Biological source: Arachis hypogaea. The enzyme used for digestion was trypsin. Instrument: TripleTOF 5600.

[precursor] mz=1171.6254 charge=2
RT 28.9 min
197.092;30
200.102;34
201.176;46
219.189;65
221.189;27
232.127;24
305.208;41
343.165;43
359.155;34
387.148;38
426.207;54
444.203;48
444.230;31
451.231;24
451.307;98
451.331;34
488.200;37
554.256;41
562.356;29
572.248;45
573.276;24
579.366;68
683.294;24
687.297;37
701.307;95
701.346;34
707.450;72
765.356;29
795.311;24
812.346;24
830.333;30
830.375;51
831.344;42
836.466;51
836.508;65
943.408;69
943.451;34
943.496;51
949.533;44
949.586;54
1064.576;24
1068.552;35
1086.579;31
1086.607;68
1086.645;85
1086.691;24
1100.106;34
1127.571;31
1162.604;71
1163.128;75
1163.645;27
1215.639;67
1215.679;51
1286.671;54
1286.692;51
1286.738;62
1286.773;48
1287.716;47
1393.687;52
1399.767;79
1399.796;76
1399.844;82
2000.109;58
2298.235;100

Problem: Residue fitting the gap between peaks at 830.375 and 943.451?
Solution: The spacing of 113.076 matches leucine or isoleucine (L/I), whose residue mass is 113.084.

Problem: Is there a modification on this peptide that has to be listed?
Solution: Yes, namely acetylation on the N-terminus and an iTRAQ 8-plex tag on K17.

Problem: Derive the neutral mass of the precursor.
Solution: 2341.236 Da, obtained as 2 × (m/z − 1.00728).

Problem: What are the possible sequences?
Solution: {"[Acetyl]-TAQTQEELLAEHLEQQK[iTRAQ8plex]": "99%"}

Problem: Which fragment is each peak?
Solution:
701.307,b6+
1399.796,y9+
1163.128,parent-NH3++
707.450,y3+
1162.604,parent-H2O++
1086.607,y6+
579.366,y2+
2000.109,y14+
949.586,y5+
426.207,b4-H2O+
1393.687,b12+
1215.679,y7+
1286.692,y8+
830.375,b7+
836.466,y4+
444.203,b4+
343.165,b3+
554.256,b5-H2O+
488.200,TQEE internal
1100.106,y16++
451.331,y1+
943.451,b8+
1127.571,b10+
197.092,b2-H2O+
562.356,y2-NH3+
451.231,LAEH internal
683.294,b6-H2O+
812.346,b7-H2O+
1064.576,y15++